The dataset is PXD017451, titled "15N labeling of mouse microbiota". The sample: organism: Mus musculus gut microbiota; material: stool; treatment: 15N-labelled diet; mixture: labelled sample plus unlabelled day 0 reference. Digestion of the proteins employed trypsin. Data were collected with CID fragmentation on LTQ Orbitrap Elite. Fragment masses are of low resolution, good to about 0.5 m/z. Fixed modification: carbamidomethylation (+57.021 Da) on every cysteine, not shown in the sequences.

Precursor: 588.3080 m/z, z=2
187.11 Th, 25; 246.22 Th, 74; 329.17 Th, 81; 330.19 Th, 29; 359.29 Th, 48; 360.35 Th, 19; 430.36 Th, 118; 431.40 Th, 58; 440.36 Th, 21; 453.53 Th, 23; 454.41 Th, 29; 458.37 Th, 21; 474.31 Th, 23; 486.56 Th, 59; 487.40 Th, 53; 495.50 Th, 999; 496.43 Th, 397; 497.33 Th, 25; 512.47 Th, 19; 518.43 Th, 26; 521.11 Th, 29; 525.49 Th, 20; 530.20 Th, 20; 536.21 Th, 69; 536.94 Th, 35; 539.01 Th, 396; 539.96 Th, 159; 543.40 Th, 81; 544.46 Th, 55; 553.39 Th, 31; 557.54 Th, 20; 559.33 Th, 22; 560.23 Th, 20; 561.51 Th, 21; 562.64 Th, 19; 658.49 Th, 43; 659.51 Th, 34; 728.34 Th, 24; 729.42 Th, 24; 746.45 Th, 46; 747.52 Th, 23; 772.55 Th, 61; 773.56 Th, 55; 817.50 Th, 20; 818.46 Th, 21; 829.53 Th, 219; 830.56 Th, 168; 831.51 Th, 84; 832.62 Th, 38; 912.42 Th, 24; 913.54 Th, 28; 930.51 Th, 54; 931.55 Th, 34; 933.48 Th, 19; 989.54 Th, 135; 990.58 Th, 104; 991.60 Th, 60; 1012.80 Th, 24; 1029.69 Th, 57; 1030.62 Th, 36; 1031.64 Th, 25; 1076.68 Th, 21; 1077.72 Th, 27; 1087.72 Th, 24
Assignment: VSCGNDIALVK, probability 0.99
Elemental formula: C49H86N14O17S
Monoisotopic mass: 1174.6016 Da
Precursor mass error: -0.1 ppm
Explained intensity: 59%
Observed mass: 1174.601 Da
Peptide ends: one end was not made by the enzyme
Fragment ions: 495.50 is y9(2+), 539.01 is y10(2+), 829.53 is y8, 989.54 is y9, 430.36 is y4, 990.58 is y9+i, 543.40 is y5, 329.17 is b3-H2O, 246.22 is y2, 772.55 is y7, 1029.69 is b10, 930.51 is b9, 359.29 is y3, 746.45 is b7, 658.49 is y6, 1030.62 is b10+i, 931.55 is b9+i, 913.54 is b9-NH3, 187.11 is b2, 729.42 is b7-NH3, 912.42 is b9-H2O, 728.34 is b7-H2O, 747.52 is b7+i, 1076.68 is y10, 817.50 is b8